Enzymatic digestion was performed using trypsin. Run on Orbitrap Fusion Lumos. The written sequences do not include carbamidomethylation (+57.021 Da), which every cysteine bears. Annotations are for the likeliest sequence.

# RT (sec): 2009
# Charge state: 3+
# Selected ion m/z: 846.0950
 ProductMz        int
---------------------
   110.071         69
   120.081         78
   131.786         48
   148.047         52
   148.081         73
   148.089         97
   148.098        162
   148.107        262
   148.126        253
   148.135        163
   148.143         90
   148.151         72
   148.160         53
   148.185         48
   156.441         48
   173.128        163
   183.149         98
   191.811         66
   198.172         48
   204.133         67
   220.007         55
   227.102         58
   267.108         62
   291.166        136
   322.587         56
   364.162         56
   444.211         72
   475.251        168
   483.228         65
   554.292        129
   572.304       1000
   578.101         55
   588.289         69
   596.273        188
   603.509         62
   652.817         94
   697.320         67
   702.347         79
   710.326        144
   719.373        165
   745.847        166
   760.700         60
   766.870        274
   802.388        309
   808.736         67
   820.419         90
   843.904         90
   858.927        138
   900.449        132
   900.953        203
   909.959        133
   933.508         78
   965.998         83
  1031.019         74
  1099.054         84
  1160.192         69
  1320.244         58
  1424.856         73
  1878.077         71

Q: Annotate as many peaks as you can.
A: Imm-H 110.071; Imm-F 120.081; a2 183.149; y2 204.133; int(PE) 227.102; int(EH) 267.108; y3 291.166; int(PEH) 364.162; y5 475.251; y6-H2O 554.292; y6 572.304; b10++ 588.289; b11++ 652.817; b12++ 702.347; b6 719.373; b13++ 766.870; b14++ 802.388; y8 820.419; b15++ 858.927; b16-H2O++ 900.449; b16-H2O++ iso1 900.953; y9 933.508; y18++ 965.998; y20++ 1099.054

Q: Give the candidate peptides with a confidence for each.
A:
1. LPEHEINRADEVEALTFPPSSGK - high, 99%

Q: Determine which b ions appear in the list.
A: b6, b10, b11, b12, b13, b14 and b15.

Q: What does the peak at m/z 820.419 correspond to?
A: The ion observed at m/z 820.419 is y8. It represents the last 8 residues (TFPPSSGK), charge 1+.

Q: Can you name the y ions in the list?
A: y2, y3, y5, y6, y8, y9, y18 and y20.

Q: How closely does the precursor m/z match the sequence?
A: Expected m/z 846.0941; deviation +1.0 ppm.